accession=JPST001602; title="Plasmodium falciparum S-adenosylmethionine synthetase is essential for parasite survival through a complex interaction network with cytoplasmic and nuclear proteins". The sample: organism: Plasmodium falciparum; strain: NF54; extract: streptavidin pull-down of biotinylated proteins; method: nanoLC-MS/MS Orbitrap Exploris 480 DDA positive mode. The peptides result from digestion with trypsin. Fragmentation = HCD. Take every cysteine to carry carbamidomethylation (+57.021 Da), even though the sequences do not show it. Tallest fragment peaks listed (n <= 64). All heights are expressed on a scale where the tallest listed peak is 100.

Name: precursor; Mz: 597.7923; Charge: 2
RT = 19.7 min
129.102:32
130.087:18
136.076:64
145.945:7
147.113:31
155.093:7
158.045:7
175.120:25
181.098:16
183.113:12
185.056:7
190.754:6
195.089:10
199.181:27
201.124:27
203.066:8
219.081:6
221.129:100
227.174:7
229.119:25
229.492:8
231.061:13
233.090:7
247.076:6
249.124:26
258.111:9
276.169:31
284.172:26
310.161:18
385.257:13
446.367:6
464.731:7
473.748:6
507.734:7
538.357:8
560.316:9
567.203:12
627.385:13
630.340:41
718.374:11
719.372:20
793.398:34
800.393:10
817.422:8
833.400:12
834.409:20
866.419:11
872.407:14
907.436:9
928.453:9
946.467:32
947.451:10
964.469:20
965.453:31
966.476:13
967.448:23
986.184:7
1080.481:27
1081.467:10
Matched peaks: 147.11 (y1); 284.17 (y2); 560.32 (y4); 817.42 (y6); 946.47 (y7); 249.12 (b2); 129.10 (y1-H2O); 130.09 (y1-NH3); 800.39 (y6-NH3); 928.45 (y7-H2O); 464.73 (y7-H2O^2); 221.13 (a2); 136.08 (imm Y)
Potential peptides:
  TFEQEYIHK | 0.98
PTMs: none
Formula: C55H79N13O17
Monoisotopic mass: 1193.5717 Da
Precursor mass error: -1.4 ppm
Intensity explained: 36%
Backbone bonds with an ion: 5 of 8
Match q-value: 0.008
Observed mass: 1193.570 Da